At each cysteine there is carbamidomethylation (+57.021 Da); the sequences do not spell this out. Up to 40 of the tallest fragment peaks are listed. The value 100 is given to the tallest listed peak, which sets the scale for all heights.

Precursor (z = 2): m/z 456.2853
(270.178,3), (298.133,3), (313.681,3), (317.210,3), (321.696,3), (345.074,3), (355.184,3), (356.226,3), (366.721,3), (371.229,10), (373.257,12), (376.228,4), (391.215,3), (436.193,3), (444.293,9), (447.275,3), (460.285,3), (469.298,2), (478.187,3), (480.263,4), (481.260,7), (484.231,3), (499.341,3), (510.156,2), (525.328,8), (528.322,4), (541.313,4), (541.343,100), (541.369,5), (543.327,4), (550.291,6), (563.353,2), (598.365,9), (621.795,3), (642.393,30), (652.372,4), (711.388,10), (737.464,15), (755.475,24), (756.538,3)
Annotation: 541.343 = y5 | 642.393 = y6 | 755.475 = y7 | 737.464 = b8 | 373.257 = y3 | 371.229 = b4 | 444.293 = y4 | 270.178 = b3 | 447.275 = prec-18(2+) | 356.226 = y3-17 | 321.696 = y6(2+)
Possible identities: {"GVLTPAVVR": 0.99}
Modifications: none | Chemical formula: C41H74N12O11 | Calculated monoisotopic mass: 910.5600 Da | Cleavages seen: 6 of 8 | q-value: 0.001 | Species: Caulobacter vibrioides | Observed mass: 910.556 Da

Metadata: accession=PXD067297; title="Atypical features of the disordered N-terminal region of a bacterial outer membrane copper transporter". The sample analysed here came from Caulobacter vibrioides NA1000. The sample: strain: NA1000; medium: PYE. For digestion, trypsin was used. The measurements were made on timsTOF Pro.